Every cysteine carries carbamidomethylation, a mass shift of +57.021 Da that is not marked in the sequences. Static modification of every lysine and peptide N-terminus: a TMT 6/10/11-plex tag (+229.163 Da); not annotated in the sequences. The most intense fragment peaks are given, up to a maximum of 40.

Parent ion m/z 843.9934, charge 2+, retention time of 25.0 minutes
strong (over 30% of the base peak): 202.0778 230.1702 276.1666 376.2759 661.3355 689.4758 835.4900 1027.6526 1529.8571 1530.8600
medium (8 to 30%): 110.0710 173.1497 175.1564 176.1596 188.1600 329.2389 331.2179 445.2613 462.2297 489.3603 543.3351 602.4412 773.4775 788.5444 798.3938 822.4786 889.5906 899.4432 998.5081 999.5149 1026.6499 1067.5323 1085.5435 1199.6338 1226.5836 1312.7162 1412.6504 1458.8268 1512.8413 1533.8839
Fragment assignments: imm H = 110.07, cleaved tag = 230.17, b1 = 331.22, y1 = 376.28, b2 = 445.26, y2 = 489.36, y3 = 602.44, b4 = 661.34, y4 = 689.48, y5 = 788.54, b5 = 798.39, y6 = 889.59, b6 = 899.44, b7 = 998.51, b7 iso1 = 999.51, y7 = 1026.65, b8-H2O = 1067.53, b8 = 1085.54
Putative IDs:
* TNTDHTVSLLK (very high, 99%)
Mods: only the fixed ones
Chemical formula: C68[13C]8H129N17[15N]2O23
Calculated mass: 1685.9718 Da
Intensity explained: 48%
Cleavages seen: 9 of 10
Protein match: DNA gyrase/topoisomerase IV subunit A (EU348_10420, A0A411DMK3)
Residues: 329-339

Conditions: Derived from Chryseobacterium sp. P567. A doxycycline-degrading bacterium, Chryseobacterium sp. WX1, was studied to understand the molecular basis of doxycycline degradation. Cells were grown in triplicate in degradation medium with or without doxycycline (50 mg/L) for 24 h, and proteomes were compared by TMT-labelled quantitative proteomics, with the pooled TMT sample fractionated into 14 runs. The sample: strain: WX1; material: cells; time: 24 h; medium: doxycycline degradation medium. Peptides were produced with trypsin as the protease. MS2 spectra: HCD, acquired on Orbitrap Exploris 480.